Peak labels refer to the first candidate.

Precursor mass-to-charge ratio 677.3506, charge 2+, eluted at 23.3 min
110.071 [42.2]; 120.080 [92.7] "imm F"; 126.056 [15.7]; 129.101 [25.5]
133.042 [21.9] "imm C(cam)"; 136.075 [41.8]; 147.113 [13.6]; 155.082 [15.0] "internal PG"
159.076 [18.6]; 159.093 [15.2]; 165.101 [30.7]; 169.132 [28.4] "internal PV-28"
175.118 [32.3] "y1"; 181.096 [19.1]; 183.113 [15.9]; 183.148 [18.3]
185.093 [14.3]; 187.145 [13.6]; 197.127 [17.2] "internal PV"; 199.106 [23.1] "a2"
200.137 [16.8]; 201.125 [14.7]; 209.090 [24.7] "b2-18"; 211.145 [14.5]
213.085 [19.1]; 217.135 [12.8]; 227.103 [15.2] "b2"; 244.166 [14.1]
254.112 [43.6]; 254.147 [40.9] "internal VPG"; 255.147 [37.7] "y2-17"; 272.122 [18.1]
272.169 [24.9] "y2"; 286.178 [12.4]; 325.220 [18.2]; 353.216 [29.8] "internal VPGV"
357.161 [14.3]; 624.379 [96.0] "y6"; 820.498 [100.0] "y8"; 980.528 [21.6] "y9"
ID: EPFC[Carbamidomethyl]PVPGVVPR
Estimated confidence: confident
Modified residues: carbamidomethylation on C4
Error: -3.3 ppm
Intensity explained: 56%
Bonds covered: 6 of 11
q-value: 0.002
Organism: Clonorchis sinensis
Termini: one end was not made by the enzyme
Order not fixed by the main ion series: E1-P2, P5-V6, P7-V10

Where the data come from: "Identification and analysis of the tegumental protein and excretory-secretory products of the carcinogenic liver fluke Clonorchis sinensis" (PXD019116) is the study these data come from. Species in the dataset: Rattus norvegicus and Clonorchis sinensis. Experimental condition: time: adult stage. Proteins were cut into peptides with trypsin. Instrument = LTQ Orbitrap Elite.